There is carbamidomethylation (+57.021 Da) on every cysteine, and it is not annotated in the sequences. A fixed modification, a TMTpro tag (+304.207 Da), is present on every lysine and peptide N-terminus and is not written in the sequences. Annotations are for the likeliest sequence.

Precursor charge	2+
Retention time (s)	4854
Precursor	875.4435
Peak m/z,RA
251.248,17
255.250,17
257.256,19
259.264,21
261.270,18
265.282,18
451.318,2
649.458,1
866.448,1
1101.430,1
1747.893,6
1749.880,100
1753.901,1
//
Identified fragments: 451.32 (y1) | 649.46 (y3) | 1101.43 (b6) | 866.45 (precursor-H2O^2+) | 1749.88 (precursor)
Candidate sequences:
#1 EMTCCDVVK, probable
Chemical formula: C60[13C]14H126N14[15N]4O23S3 | Monoisotopic mass: 1748.8756 Da | Intensity explained: 47% | Observed mass: 1748.872 Da | Residues whose order the peaks leave open: E1-D6

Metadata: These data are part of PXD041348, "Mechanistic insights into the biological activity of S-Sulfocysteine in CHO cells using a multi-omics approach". Sample from Cricetulus griseus. Conditions of this sample: run type: fraction series; strain: CHO-K1 GS; material: cells; extract: tryptic peptides, high pH reversed-phase fraction; fraction: fraction 2. Digestion protease: trypsin. The mass spectrometer used for acquisition was timsTOF Pro.